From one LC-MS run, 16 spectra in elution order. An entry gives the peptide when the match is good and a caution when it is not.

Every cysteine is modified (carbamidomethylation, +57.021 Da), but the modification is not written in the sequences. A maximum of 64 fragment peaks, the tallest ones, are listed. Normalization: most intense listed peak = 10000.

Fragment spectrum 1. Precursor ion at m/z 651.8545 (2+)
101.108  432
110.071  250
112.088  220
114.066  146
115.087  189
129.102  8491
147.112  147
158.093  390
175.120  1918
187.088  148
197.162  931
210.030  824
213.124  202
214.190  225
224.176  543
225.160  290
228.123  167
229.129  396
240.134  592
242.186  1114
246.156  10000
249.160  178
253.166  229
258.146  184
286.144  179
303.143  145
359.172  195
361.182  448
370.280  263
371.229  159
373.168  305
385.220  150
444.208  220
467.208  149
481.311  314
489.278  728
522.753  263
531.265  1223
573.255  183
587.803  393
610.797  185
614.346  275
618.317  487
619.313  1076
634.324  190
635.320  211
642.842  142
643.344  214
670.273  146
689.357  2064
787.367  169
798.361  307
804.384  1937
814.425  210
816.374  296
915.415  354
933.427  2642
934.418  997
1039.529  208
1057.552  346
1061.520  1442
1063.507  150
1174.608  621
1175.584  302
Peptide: KIKEIQ[+0.9840]NTGDR
Match probability: 85%
Other candidates: KIKEIQN[+0.9840]TGDR - 10%
Formula: C54H95N17O20
Calculated mass: 1301.6939 Da
Precursor mass error: +0.4 ppm
Cleavages seen: 6 of 10
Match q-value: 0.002
Protein's organism: Mus musculus
Marked peaks for the first candidate:
y1	175.120
y7	804.384
y8	933.427
y9	1061.520
y9++	531.265
y10	1174.608
y10++	587.803
b2	242.186
b3	370.280
b6++	371.229
y1-NH3	158.093
y7-NH3	787.367
y8-H2O	915.415
y9-NH3++	522.753
b2-H2O	224.176
b2-NH3	225.160
b4-H2O	481.311
a1	101.108
a2	214.190
prec-H2O++	642.842
prec-NH3++	643.344
immonium R-NH3	112.088

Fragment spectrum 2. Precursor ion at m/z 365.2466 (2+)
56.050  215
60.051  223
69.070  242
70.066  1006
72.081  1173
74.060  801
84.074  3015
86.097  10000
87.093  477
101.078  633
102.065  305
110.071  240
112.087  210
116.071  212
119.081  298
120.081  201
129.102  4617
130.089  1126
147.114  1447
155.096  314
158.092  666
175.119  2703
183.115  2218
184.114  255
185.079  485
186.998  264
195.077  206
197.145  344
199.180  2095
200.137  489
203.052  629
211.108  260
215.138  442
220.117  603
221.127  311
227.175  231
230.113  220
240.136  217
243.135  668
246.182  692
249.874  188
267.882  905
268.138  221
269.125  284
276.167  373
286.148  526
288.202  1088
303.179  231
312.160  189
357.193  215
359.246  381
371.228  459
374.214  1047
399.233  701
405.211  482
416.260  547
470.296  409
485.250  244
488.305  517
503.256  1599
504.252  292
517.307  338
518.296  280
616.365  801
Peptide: KAAVALR at M+1
Match probability: 90%
Formula: C32H61N11O8
Calculated mass: 727.4705 Da
Cleavages seen: 4 of 6
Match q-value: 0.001
Protein's organism: Mus musculus
Marked peaks:
y1	175.119
y2	288.202
y3	359.246
b2	200.137
y1-NH3	158.092
b2-NH3	183.115
immonium V	72.081
immonium L/I	86.097
immonium R-NH3	112.087

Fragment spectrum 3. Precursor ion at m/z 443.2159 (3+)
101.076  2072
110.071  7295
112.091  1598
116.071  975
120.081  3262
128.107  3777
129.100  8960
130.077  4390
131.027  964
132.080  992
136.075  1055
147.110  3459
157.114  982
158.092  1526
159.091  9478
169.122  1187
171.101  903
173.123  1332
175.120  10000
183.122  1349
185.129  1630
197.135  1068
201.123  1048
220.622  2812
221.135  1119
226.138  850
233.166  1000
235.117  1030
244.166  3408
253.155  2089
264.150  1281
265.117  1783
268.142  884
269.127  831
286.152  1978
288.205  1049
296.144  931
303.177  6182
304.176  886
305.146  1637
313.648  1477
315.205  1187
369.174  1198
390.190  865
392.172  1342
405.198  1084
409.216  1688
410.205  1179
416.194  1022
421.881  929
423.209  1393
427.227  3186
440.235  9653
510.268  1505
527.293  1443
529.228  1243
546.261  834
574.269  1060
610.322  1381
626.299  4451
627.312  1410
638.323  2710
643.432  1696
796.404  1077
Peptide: [+42.0106]-IRDM[+15.9949]QWHQR
Match probability: 85%
Formula: C56H86N20O16S
Calculated mass: 1326.6251 Da
Precursor mass error: +0.6 ppm
Cleavages seen: 5 of 8
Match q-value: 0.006
Protein's organism: Mus musculus
Marked peaks:
y1	175.120
y2	303.177
y3	440.235
y3++	220.622
b3	427.227
b4	574.269
y1-NH3	158.092
y2-NH3	286.152
y3-NH3	423.209
y4-NH3++	305.146
y5-NH3++	369.174
b3-H2O	409.216
b3-NH3	410.205
b4-CH4SO	510.268
b5-CH4SO	638.323
a1	128.107
prec-CH4SO+++	421.881
immonium H	110.071
immonium W	159.091

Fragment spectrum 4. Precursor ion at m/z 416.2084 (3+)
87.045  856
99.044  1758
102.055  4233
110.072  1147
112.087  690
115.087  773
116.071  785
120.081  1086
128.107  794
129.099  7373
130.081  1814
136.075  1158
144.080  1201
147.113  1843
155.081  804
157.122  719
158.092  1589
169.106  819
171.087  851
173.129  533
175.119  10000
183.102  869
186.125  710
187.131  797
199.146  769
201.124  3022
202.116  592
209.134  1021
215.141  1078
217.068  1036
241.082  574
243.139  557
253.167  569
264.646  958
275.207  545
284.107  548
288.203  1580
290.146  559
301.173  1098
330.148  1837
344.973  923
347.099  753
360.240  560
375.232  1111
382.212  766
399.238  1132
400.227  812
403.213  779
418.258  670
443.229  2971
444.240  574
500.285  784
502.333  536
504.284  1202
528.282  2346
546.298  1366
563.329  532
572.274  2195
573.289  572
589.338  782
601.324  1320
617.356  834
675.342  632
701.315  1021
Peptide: M[+15.9949]S[-18.0106]LIEEEGGKR
Match probability: 50%
Other candidates: M[+15.9949]SLIE[-18.0106]EEGGKR - 35%
Protein's organism: Mus musculus
Marked peaks for the first candidate:
y1	175.119
y3	360.240
y4++	209.134
y5	546.298
y6	675.342
b3	330.148
b4	443.229
b5	572.274
b6	701.315
y1-NH3	158.092
y4-NH3	400.227
y5-H2O	528.282
y5-H2O++	264.646
immonium E	102.055
immonium R-NH3	112.087

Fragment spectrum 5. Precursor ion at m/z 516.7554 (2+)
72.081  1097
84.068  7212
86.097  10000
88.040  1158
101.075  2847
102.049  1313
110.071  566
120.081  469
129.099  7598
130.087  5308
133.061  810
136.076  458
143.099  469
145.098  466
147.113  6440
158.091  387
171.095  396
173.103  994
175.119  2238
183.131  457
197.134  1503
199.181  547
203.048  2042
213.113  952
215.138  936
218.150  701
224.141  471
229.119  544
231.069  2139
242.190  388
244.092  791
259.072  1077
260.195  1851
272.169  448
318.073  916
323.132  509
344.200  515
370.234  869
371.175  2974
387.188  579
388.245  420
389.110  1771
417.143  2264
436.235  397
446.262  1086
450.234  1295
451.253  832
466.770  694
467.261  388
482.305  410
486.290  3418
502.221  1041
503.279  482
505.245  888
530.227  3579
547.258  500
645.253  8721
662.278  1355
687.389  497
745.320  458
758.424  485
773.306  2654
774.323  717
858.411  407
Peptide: M[+15.9949]E[-18.0106]SALDQLK
Match probability: 80%
Other candidates: M[+15.9949]ES[-18.0106]ALDQLK - 10%
Protein's organism: Mus musculus
Marked peaks for the first candidate:
y1	147.113
y2	260.195
y4	503.279
y6	687.389
y6++	344.200
b2	259.072
b4	417.143
b5	530.227
b6	645.253
b7	773.306
y1-NH3	130.087
internal-LD	229.119
internal-DQ	244.092
internal-SALD	387.188
immonium L/I	86.097
immonium D	88.040

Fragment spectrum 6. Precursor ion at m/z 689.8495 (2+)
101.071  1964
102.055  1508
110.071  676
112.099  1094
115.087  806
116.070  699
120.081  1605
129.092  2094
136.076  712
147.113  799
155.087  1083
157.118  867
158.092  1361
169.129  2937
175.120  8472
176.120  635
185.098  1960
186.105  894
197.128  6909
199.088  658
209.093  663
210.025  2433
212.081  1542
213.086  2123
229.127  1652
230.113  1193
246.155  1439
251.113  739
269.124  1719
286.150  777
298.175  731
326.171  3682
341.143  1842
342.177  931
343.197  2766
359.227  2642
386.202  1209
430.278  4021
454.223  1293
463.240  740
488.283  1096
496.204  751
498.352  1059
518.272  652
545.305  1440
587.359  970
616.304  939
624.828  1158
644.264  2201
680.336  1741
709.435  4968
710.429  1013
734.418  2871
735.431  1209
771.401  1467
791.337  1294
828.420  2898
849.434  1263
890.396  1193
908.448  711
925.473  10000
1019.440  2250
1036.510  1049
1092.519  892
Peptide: [+26.0157]-LGEQPGPEDALAR
Match probability: 90%
Calculated mass: 1377.6888 Da
Precursor mass error: -3.2 ppm
Cleavages seen: 9 of 12
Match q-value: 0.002
Marked peaks:
y1	175.120
y2	246.155
y4	430.278
y5	545.305
y7	771.401
y7++	386.202
y8	828.420
y9	925.473
y9++	463.240
b2	197.128
b3	326.171
b4	454.223
y1-NH3	158.092
y2-NH3	229.127
y9-NH3	908.448
y10-NH3	1036.510
a3	298.175
internal-PGPED	496.204
immonium Q	101.071
immonium E	102.055

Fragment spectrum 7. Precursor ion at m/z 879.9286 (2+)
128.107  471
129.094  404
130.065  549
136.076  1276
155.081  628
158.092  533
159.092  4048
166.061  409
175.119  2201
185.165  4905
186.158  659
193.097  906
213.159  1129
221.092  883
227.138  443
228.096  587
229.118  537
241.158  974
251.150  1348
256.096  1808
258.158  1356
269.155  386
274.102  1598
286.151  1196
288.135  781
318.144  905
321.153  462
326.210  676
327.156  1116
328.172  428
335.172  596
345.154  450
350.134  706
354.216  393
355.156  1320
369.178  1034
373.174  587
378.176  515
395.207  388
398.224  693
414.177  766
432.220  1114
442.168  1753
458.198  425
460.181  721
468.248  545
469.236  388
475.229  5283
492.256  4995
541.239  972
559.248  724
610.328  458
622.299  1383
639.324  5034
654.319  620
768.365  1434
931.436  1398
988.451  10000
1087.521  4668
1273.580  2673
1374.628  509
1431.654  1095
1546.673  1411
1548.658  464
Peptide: VIN[+0.9840]GTWVGYEFPGYR
Match probability: 99%
Formula: C84H115N19O23
Calculated mass: 1757.8413 Da
Precursor mass error: +0.8 ppm
Cleavages seen: 12 of 14
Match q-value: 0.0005
Protein's organism: Mus musculus
Marked peaks:
y1	175.119
y3	395.207
y4	492.256
y5	639.324
y6	768.365
y7	931.436
y8	988.451
y9	1087.521
y10	1273.580
y11	1374.628
y12	1431.654
y13	1546.673
b2	213.159
y1-NH3	158.092
y2-NH3	321.153
y3-NH3	378.176
y4-NH3	475.229
y5-NH3	622.299
b5-H2O	468.248
b5-NH3	469.236
b6-H2O	654.319
a2	185.165
internal-PG	155.081
internal-GY-CO	193.097
internal-GY	221.092
internal-IN[+0.9840]	229.118
internal-N[+0.9840]GT	274.102
internal-TW	288.135
internal-PGY	318.144
internal-GTW	345.154
internal-GYE	350.134
internal-N[+0.9840]GTW	460.181
immonium Y	136.076
immonium W	159.092

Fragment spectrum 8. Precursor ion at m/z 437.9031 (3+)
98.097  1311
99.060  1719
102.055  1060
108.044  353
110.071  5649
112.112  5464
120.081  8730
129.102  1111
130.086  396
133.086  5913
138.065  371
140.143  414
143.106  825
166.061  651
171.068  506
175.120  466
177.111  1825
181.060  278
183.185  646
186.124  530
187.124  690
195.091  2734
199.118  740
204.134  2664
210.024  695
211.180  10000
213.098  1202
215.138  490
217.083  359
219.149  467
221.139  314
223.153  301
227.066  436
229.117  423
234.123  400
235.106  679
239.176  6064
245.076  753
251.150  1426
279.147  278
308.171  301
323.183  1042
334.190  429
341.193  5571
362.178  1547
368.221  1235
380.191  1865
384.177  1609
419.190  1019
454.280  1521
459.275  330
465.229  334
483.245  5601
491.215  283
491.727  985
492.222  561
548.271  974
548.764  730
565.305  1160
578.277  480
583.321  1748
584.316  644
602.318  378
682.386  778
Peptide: [+26.0157]-VLEDFVEIHGK
Match probability: 90%
Calculated mass: 1310.6871 Da
Precursor mass error: +0.3 ppm
Cleavages seen: 8 of 10
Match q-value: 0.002
Protein's organism: Mus musculus
Marked peaks:
y2	204.134
y3	341.193
y4	454.280
y5	583.321
y6	682.386
b2	239.176
b3	368.221
b4	483.245
y1-H2O	129.102
y1-NH3	130.086
y2-H2O	186.124
y3-H2O	323.183
y5-H2O	565.305
b4-H2O	465.229
a1	98.097
a2	211.180
internal-ED-CO	217.083
internal-ED-H2O	227.066
internal-VE	229.117
internal-ED	245.076
internal-IH	251.150
internal-IHG	308.171
internal-EIH	380.191
internal-EDFV	491.215
immonium E	102.055
immonium H	110.071
immonium F	120.081

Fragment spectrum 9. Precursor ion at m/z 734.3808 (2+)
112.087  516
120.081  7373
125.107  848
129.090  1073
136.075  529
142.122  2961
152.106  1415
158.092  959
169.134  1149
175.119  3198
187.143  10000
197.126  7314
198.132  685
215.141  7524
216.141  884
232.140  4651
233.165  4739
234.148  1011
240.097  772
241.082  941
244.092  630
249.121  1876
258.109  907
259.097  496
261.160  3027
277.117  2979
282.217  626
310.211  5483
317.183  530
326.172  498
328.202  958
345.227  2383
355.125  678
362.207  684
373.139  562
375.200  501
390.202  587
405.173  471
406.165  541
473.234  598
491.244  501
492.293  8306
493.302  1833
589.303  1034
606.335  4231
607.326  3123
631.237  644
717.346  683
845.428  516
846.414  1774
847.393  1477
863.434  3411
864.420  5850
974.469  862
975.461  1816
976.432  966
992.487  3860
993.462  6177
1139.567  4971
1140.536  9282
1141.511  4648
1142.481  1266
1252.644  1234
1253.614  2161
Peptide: LTIFEQEN[+0.9840]FLGR
Match probability: 80%
Other candidates: LTIFEQ[+0.9840]ENFLGR - 15%
Protein's organism: Mus musculus
Marked peaks for the first candidate:
y1	175.119
y2	232.140
y3	345.227
y4	492.293
y5	607.326
y7	864.420
y8	993.462
y9	1140.536
y10	1253.614
b2	215.141
y1-NH3	158.092
y3-NH3	328.202
y7-H2O	846.414
y7-NH3	847.393
y8-H2O	975.461
y8-NH3	976.432
b2-H2O	197.126
b3-H2O	310.211
a2	187.143
internal-IF-CO	233.165
internal-EQ-H2O	240.097
internal-FE-CO	249.121
internal-EQ	258.109
internal-IF	261.160
internal-FE	277.117
internal-TIF	362.207
internal-IFE	390.202
internal-FEQ	405.173
immonium R-NH3	112.087
immonium F	120.081

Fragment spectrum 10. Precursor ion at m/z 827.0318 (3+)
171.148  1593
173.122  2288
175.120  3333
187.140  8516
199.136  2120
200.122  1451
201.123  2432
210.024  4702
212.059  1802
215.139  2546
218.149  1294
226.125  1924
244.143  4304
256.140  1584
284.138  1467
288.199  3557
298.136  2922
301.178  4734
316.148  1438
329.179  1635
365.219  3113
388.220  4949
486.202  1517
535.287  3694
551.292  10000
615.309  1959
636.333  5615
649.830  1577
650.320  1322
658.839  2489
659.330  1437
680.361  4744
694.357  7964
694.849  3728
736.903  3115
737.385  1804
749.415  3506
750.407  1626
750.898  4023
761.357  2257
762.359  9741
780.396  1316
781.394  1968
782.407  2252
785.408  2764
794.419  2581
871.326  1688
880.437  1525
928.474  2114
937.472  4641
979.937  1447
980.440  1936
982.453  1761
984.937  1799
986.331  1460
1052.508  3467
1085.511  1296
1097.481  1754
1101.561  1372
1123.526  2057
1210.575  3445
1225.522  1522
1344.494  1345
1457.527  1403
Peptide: TINPWSDSSM[+15.9949]SAEEFTDTVFAK
Match probability: 85%
Formula: C108H159N25O40S
Calculated mass: 2478.0897 Da
Precursor mass error: -6.5 ppm
Cleavages seen: 7 of 21
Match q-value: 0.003
Protein's organism: Mus musculus
Marked peaks:
y2	218.149
y3	365.219
y6	680.361
y7	781.394
y8	928.474
b2	215.139
b3	329.179
y2-NH3	201.123

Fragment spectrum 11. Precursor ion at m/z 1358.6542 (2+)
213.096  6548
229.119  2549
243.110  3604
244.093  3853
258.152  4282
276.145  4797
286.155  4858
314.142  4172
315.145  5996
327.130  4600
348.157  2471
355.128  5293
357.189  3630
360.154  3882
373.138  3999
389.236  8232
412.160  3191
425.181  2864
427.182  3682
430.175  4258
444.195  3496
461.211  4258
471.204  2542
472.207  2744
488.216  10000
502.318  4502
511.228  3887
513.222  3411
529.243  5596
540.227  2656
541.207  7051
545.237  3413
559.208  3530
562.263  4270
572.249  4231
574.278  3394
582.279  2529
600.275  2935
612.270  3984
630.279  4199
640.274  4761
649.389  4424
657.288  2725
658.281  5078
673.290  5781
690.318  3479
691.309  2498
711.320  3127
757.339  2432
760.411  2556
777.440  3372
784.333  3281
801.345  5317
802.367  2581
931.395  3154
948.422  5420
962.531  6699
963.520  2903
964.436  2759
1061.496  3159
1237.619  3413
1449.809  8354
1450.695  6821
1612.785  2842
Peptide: VEN[+0.9840]GAWVAFEYPDFQGQQFILEK
Match probability: 90%
Formula: C128H178N28O38
Calculated mass: 2715.2857 Da
Precursor mass error: +3.0 ppm
Cleavages seen: 10 of 22
Protein's organism: Mus musculus
Marked peaks:
y3	389.236
y4	502.318
y5	649.389
y6	777.440
y8	962.531
y13	1612.785
b2	229.119
b5	472.207
b6	658.281
b7	757.339
y6-NH3	760.411
b6-H2O	640.274
a6	630.279

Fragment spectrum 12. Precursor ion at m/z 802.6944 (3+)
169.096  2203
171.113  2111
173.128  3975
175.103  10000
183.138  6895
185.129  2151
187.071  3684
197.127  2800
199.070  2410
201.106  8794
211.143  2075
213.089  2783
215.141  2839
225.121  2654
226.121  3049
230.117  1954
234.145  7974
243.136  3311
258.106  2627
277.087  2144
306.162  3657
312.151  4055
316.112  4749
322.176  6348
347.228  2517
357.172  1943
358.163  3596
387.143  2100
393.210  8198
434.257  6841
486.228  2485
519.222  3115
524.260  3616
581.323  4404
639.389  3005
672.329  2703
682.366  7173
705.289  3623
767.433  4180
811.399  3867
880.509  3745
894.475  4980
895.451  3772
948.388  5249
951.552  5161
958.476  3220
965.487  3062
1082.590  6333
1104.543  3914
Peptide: DKGSMWDQLEDAAM[+15.9949]ETFSLSK at M+1
Match probability: 90%
Formula: C102H157N25O38S2
Calculated mass: 2404.0563 Da
Cleavages seen: 8 of 20
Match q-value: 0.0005
Protein's organism: Mus musculus
Marked peaks:
y2	234.145
y3	347.228
y4	434.257
y5	581.323
y6	682.366
b5	519.222
b6	705.289
b8	948.388
y9-CH4SO	965.487
b2-H2O	226.121
internal-DAA	258.106
internal-EDA	316.112

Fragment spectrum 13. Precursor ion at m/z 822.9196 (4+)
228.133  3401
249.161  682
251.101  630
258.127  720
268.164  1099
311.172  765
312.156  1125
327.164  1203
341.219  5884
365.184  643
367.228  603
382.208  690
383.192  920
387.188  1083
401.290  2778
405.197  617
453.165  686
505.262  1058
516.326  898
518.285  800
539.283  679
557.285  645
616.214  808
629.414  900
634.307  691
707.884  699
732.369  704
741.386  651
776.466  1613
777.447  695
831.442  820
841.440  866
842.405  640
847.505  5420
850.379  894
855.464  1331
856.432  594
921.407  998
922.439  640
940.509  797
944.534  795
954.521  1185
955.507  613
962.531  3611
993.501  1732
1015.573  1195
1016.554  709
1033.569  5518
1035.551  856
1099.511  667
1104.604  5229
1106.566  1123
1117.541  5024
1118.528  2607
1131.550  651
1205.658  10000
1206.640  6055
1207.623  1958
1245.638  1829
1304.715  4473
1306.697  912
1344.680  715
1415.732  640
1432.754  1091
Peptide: VSVE[+14.0157]QIANVVLYSSDYYVKPVASEETQEK
Match probability: 40%
Marked peaks:
y4	505.262
y5	634.307
y7	850.379
y8	921.407
y10	1117.541
y11	1245.638
y12	1344.680
y19++	1118.528
b5	557.285
b8	855.464
b9	954.521
y3-NH3	387.188
y10-H2O	1099.511
b3-H2O	268.164
b5-H2O	539.283

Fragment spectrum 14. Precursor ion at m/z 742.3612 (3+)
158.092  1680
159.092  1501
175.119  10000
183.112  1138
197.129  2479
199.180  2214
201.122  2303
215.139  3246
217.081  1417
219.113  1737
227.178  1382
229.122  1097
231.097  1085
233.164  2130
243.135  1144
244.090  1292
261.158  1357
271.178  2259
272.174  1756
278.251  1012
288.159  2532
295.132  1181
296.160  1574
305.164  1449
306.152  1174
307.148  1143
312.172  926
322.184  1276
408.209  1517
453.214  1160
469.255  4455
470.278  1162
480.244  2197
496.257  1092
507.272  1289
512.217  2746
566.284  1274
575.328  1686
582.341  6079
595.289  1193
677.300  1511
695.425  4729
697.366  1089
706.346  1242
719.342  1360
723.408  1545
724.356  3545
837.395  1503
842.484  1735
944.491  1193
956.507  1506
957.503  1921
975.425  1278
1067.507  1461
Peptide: ELASM[+15.9949]FLSEDENFLLFFR at M+1
Match probability: 90%
Formula: C103H150N22O31S
Calculated mass: 2223.0558 Da
Cleavages seen: 7 of 17
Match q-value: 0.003
Protein's organism: Mus musculus
Marked peaks:
y1	175.119
y2	322.184
y3	469.255
y4	582.341
y5	695.425
y6	842.484
b2	243.135
y1-NH3	158.092
y2-NH3	305.164
b3-H2O	296.160
b6-H2O	677.300
a2	215.139

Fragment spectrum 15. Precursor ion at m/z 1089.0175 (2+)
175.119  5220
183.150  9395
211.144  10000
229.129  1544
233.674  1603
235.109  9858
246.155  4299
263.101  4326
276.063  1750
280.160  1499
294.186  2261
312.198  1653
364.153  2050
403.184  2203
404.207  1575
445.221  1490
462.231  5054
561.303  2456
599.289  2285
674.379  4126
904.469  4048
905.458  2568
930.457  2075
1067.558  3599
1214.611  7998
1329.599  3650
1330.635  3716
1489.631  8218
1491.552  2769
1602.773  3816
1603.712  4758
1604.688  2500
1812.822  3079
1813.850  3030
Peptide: DFTPLLCDFYTELVSEAR at M+1
Match probability: 99%
Formula: C98H146N22O32S
Calculated mass: 2175.0194 Da
Cleavages seen: 11 of 17
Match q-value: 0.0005
Protein's organism: Mus musculus
Marked peaks:
y1	175.119
y2	246.155
y4	462.231
y5	561.303
y6	674.379
y8	904.469
y9	1067.558
y10	1214.611
y13	1602.773
b2	263.101
b3	364.153
y2-NH3	229.129
y10-NH3++	599.289
a2	235.109
internal-PL-CO	183.150
internal-PL	211.144
internal-CD	276.063

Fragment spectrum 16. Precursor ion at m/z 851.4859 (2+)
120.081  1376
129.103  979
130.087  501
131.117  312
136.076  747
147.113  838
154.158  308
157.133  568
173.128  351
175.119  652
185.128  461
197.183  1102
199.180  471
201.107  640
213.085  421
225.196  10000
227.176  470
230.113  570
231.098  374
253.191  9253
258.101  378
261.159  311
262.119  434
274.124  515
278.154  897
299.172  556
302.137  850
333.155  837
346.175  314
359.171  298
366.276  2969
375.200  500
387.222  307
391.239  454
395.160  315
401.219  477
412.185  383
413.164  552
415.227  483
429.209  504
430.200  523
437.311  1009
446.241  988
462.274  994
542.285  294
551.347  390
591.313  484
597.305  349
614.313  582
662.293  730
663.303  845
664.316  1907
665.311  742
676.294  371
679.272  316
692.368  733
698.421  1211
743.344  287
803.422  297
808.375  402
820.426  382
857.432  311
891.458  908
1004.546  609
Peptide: [+26.0157]-ILLANFLAQTEALMK
Match probability: 90%
Calculated mass: 1700.9535 Da
Precursor mass error: +2.2 ppm
Cleavages seen: 13 of 14
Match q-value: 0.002
Marked peaks:
y1	147.113
y2	278.154
y3	391.239
y4	462.274
y5	591.313
y6	692.368
y7	820.426
y8	891.458
y8++	446.241
y9	1004.546
b2	253.191
b3	366.276
b4	437.311
b5	551.347
b6	698.421
y1-H2O	129.103
y1-NH3	130.087
a2	225.196
internal-LA-CO	157.133
internal-LA	185.128
internal-LL-CO	199.180
internal-LL	227.176
internal-QT	230.113
internal-TE	231.098
internal-FL	261.159
internal-NF	262.119
internal-LAN	299.172
internal-TEA	302.137
internal-ANF	333.155
internal-NFL	375.200
immonium F	120.081

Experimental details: Origin (species): Mus musculus. The sample: strain: C57BL/6J; material: retina; extract: global proteome (no glycan enrichment). The protease here was trypsin. Spectra from LTQ Orbitrap Velos.